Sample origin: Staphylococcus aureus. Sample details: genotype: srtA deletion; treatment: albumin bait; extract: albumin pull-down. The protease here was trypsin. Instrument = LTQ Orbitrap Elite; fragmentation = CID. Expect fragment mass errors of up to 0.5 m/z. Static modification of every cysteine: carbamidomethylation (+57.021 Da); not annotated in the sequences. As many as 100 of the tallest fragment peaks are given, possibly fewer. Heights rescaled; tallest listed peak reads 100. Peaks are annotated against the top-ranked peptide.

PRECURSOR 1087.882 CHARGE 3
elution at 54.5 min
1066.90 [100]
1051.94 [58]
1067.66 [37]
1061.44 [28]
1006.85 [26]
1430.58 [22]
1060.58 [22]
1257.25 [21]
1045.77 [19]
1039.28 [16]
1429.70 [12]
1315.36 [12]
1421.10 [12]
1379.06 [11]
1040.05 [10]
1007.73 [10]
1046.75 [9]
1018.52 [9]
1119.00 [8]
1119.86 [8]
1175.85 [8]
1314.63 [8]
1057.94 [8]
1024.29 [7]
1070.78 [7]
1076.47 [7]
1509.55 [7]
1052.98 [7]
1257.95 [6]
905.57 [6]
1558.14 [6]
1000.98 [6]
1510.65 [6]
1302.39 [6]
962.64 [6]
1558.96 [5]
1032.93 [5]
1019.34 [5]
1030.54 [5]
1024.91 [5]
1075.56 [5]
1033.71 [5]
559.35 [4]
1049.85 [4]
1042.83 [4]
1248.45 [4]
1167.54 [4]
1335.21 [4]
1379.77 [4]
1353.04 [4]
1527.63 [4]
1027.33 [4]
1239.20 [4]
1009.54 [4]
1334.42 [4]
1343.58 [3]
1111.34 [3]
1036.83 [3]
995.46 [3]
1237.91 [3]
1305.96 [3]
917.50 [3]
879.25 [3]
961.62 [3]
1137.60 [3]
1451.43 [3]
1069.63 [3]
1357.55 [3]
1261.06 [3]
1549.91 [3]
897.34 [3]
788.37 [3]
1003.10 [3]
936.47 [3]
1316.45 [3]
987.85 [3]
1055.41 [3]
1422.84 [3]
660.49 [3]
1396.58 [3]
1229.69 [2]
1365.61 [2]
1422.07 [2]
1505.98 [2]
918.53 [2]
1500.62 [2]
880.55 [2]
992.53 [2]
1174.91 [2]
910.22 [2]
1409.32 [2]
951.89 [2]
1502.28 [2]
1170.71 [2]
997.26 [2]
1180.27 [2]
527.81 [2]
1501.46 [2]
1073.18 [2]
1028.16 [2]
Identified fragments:
1006.85	y25+++
1429.70	y24++
1379.06	y23++
1018.52	y17++
1119.00	y19++
559.35	y5
1167.54	y10
917.50	y8
788.37	y7
660.49	y6
Best candidate: M(+15.99)PCTEDYLSLILNRLCVLHEKTPVSEK
ID confidence: very strong
Chemical formula: C141H233N37O45S3
Calculated monoisotopic mass: 3260.6243 Da
Backbone bonds with an ion: 10 of 26
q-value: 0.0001
Protein match: Albumin (ALB, P02769)
Position in protein: 469-495